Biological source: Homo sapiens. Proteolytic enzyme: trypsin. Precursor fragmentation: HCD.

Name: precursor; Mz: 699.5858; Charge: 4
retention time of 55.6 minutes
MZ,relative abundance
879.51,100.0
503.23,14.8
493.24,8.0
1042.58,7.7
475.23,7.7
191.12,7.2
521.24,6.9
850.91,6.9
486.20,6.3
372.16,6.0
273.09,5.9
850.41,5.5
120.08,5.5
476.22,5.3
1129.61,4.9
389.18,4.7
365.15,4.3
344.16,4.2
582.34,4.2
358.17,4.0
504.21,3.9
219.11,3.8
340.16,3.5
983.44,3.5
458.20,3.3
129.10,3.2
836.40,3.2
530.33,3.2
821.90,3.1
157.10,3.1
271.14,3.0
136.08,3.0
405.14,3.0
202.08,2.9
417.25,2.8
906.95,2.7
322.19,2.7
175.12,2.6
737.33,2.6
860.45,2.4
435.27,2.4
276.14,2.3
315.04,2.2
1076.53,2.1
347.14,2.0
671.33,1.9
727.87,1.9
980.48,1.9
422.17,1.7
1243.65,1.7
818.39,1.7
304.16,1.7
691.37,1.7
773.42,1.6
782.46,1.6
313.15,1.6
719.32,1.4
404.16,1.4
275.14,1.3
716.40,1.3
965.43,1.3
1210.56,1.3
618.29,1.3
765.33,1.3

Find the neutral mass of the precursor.
2794.314 Da = 4 × (m/z − 1.00728).

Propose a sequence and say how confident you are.
AFGAGADFVM[Oxidation]LGGMLAGHSESGGELIER
Estimated confidence: 99%
Alternative assignments: none

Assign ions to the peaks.
immonium F 120.08, y1 175.12, a2 191.12, SGG internal 202.08, b2 219.11, b3 276.14, y2 304.16, y3 417.25, b6 475.23, y4 530.33, y13++ 671.33, y6 716.40, b8-H2O 719.32, y14++ 727.87, b8 737.33, y7 773.42, b9-H2O 818.39, y16++ 821.90, b9 836.40, y17++ 850.41, y17++ 13C 850.91, y8 860.45, y18++ 906.95, b10-H2O 965.43, b10 983.44, y10 1076.53, b13 1210.56